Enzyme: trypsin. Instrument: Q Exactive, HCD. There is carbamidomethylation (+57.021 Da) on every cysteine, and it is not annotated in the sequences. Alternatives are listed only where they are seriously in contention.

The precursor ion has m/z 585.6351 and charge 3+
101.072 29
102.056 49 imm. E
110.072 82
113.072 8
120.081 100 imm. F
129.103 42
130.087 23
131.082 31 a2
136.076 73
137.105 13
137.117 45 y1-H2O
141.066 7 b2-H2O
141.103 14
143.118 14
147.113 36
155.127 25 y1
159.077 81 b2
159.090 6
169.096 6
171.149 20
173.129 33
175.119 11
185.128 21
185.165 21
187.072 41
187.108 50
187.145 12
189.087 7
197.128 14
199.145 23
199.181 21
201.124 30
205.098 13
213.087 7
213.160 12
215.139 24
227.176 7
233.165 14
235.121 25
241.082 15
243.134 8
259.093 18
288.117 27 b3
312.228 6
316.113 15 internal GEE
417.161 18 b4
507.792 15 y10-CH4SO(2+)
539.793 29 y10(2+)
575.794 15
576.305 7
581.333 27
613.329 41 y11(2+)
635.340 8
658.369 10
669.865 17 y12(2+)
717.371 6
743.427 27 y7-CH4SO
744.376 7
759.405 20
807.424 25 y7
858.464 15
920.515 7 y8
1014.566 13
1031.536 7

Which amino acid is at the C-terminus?
The residue is lysine (K).

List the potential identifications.
#1 TGEEIFGTIGM(ox)R(+10)PNAK(+8) (confidence 99%)

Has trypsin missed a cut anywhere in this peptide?
None.

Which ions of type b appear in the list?
b2, b3 and b4.

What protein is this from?
Protein arginine N-methyltransferase 1 (PRMT1, Q99873, Homo sapiens), residues 327 to 342.

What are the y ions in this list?
y1, y7, y8, y10, y11 and y12.